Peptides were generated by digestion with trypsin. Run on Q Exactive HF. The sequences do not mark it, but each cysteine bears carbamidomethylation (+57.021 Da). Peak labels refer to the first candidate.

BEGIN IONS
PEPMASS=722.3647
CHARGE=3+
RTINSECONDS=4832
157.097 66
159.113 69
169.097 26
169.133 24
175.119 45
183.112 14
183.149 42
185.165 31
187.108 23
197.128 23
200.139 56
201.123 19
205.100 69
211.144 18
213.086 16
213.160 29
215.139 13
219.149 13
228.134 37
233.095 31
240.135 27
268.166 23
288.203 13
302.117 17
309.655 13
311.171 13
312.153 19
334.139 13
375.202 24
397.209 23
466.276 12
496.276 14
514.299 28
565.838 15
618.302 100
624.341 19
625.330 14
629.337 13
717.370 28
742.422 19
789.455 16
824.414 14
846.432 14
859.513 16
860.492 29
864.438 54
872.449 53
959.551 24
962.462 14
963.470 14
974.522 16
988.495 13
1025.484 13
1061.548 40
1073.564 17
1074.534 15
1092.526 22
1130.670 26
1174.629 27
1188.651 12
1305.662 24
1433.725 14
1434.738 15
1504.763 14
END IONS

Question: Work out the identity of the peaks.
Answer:
- y1, 175.119
- a2, 200.139
- b2, 228.134
- y5 2+, 309.655
- b3, 375.202
- y5, 618.302
- y6, 717.370
- y7, 864.438
- b9, 1073.564
- y9, 1092.526

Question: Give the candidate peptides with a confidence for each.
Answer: NLFVEIKDNPMFVPVCSR
ID confidence: 0.98
Probable co-eluting peptide: TMSTPAAAQMLSTMLYYKR/3 at m/z 722.02, with b2 233.095, y3 466.276, y4 629.337, y5 742.422, y8 1061.548, y9 1174.629, y10 1305.662, y11 1433.725, y12 1504.763